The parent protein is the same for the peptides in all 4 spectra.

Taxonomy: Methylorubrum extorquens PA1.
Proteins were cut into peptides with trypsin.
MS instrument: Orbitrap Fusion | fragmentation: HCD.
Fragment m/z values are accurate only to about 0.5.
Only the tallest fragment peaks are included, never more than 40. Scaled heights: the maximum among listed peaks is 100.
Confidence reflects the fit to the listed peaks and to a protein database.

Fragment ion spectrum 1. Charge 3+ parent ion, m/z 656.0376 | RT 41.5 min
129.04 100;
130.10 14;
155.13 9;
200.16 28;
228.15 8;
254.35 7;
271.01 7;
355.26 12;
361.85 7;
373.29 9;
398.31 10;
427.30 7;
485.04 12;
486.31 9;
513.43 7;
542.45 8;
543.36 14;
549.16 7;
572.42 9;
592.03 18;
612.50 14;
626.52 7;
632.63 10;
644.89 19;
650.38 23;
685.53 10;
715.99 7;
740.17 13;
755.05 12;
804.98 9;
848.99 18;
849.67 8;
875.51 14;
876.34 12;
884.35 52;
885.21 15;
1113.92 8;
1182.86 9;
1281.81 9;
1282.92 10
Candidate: AKASTLIVVDDIKVDNHK
Match confidence: 0.99
Close rivals: none
Matched peaks:
129.04,y1-18
200.16,b2
254.35,b3-17
398.31,y3
427.30,y7^2+
485.04,y8^2+
513.43,y4
542.45,y9^2+
572.42,b6
592.03,y10^2+
612.50,y5
626.52,y17-18^3+
632.63,y17^3+ or y11-18^2+
650.38,p-18^3+
685.53,b7
804.98,y14^2+
884.35,y16^2+
1113.92,b11
1182.86,y10
1281.81,y11

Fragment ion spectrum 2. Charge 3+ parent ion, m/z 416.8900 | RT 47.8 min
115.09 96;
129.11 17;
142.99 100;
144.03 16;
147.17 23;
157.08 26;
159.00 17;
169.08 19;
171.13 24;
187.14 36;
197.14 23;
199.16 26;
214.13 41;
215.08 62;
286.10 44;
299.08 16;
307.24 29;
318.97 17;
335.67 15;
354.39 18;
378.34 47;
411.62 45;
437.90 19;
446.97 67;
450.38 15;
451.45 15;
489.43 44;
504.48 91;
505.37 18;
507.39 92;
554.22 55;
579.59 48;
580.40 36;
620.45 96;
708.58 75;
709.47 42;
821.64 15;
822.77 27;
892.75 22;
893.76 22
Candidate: AAVDALEERFK
Match confidence: 0.99
Close rivals: none
Matched peaks:
115.09,a2
129.11,y1-18
142.99,b2
147.17,y1
214.13,a3
215.08,b5^2+
335.67,b7^2+
411.62,y6^2+
437.90,y7-18^2+
446.97,y7^2+
450.38,y3
504.48,y8^2+
554.22,y9^2+
579.59,y4
708.58,y5
709.47,y5 isotope
821.64,y6
892.75,y7

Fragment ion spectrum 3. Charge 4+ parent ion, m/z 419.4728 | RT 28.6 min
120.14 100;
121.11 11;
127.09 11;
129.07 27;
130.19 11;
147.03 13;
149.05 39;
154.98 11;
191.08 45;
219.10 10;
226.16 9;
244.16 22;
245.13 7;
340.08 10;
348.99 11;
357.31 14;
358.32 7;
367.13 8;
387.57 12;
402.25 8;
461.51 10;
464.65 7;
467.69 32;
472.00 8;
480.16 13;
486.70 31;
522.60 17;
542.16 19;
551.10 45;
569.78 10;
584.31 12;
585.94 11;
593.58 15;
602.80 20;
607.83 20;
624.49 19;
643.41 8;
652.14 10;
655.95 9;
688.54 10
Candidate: AFGPVVRDHSHDLPK
Match confidence: 0.99
Close rivals: none
Matched peaks:
120.14,immonium F
129.07,y1-18
147.03,y1
191.08,a2
219.10,b2
226.16,y2-18
244.16,y2
357.31,y3
402.25,y10^3+ or b11^3+
467.69,y12^3+
486.70,y13^3+
602.80,y10^2+ or b11^2+
652.14,y11^2+

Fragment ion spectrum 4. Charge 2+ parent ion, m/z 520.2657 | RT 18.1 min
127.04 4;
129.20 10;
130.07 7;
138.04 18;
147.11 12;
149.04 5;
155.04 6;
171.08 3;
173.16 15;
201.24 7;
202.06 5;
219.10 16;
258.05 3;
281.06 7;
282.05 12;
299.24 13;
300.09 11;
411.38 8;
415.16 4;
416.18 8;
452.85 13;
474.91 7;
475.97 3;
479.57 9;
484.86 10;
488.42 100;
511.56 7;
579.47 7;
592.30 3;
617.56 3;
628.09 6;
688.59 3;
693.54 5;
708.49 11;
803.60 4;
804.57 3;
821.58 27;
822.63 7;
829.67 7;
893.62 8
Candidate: AM[+15.9949]IERFEK
Match confidence: 0.99
Close rivals: none
Matched peaks:
129.20,y1-18
147.11,y1
201.24,b2-18
219.10,b2
411.38,y6^2+
484.86,y7^2+
511.56,p-18^2+
579.47,y4
617.56,b5
708.49,y5
803.60,y6-18
821.58,y6
822.63,y6 isotope
893.62,b7

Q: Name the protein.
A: Large ribosomal subunit protein uL4 (rplD, A9W4Q2).

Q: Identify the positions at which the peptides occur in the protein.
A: AFGPVVRDHSHDLPK (88-102), AKASTLIVVDDIKVDNHK (117-134), AMIERFEK (137-144), AAVDALEERFK (196-206).

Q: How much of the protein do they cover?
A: 52 of 206 residues covered (25%).